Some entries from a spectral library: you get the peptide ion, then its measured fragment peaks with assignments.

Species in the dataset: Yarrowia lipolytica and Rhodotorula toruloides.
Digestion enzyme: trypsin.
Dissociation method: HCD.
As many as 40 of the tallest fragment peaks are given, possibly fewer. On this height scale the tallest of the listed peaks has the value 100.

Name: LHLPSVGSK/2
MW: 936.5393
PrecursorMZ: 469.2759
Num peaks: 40
110.070 31 imm(H)
129.101 11 y1-H2O
130.085 6 y1-NH3
136.075 30
147.112 11 y1
148.218 16
148.230 5
166.060 18
173.127 17
178.316 6
201.123 5
207.112 21
223.154 24 a2
234.123 18
251.149 100 b2
267.107 17
291.166 5 y3
310.176 6
364.233 40 b3
390.235 6 y4
391.028 21
412.734 61 y8 2+
427.207 6
437.213 11
460.268 9 precursor-H2O 2+
477.265 5 y5
539.290 6
550.300 5
556.309 5 y6-H2O
574.319 90 y6
665.320 6
669.389 10 y7-H2O
687.402 83 y7
701.359 5
702.355 15
725.346 5
737.369 6
773.419 6
823.383 7
824.414 5
Confidence in the match: confident

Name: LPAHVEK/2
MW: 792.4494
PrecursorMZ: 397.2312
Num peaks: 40
110.071 7 imm(H)
129.102 6 y1-H2O
130.086 7 y1-NH3
141.102 4 int. PA-CO
147.112 10 y1
169.097 3 int. PA
183.149 6 a2
209.103 5 int. AH
209.139 2 int. HV-CO
211.144 4 b2
237.134 5 int. HV
256.645 4 y4 2+
258.145 3 y2-H2O
276.155 3 y2
292.161 2 y5 2+
306.156 12 int. PAH
308.171 6 int. AHV
316.903 2
318.901 5
331.685 5 y6-H2O 2+
336.167 4
340.690 100 y6 2+
348.166 2 int. HVE-H2O
366.176 2 int. HVE
375.223 7 y3
377.230 3
378.904 6
405.224 10 int. PAHV
437.213 3 int. AHVE
465.209 3
506.270 2
512.283 14 y4
517.261 2
534.267 11 int. PAHVE
552.278 3
583.319 28 y5
593.301 3
647.349 3 b6
662.345 2
680.371 55 y6
Confidence in the match: confident